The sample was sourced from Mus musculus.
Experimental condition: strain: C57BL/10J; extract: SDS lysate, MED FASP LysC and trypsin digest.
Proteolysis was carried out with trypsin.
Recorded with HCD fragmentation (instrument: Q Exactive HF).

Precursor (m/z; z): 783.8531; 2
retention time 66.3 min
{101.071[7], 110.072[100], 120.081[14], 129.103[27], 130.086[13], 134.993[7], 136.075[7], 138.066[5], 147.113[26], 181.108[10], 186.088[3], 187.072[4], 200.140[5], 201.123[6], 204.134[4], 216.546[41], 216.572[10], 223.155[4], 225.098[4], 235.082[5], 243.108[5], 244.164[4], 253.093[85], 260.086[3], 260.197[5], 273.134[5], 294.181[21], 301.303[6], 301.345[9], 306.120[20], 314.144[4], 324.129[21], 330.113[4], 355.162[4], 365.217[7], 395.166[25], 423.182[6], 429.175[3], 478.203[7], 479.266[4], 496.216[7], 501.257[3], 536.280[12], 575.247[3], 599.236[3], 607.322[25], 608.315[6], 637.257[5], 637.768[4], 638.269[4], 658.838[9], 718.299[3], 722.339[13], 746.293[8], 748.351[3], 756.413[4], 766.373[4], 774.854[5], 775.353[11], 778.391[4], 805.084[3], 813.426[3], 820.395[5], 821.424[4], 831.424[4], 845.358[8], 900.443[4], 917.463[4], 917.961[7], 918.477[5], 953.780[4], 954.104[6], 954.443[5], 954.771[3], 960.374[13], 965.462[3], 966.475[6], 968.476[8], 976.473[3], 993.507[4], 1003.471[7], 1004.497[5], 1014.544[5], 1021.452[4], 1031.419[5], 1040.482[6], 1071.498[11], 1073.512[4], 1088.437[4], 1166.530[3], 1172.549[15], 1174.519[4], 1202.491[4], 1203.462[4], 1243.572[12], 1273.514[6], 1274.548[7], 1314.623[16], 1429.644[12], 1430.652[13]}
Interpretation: HDAATCFVDAGNAFK (prob. 99%)
Modified residues: none
Explained intensity: 67%
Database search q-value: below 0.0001
Protein: Alpha-soluble NSF attachment protein (Napa, Q9DB05)
Species: Mus musculus
Peak labels:
mz,ion
110.07,Imm-H
120.08,Imm-F
129.10,y(1)-H2O
130.09,y(1)-NH3
147.11,y(1)
186.09,int(NA)
187.07,int(DA)
225.10,a(2)
235.08,b(2)-H2O
243.11,int(AGN)
253.09,b(2)
294.18,y(2)
306.12,b(3)-H2O
314.14,int(AGNA)
324.13,b(3)
365.22,y(3)
395.17,b(4)
423.18,b(8)++
478.20,b(5)-H2O
479.27,y(4)
496.22,b(5)
536.28,y(5)
599.24,b(6)
607.32,y(6)
637.26,b(13)++
718.30,a(7)
722.34,y(7)
746.29,b(7)
774.85,prec-H2O++
775.35,prec-NH3++
821.42,y(8)
845.36,b(8)
960.37,b(9)
968.48,y(9)
1031.42,b(10)
1071.50,y(10)
1088.44,b(11)
1172.55,y(11)
1202.49,b(12)
1243.57,y(12)
1273.51,b(13)
1314.62,y(13)
1429.64,y(14)
1430.65,y(14) isotope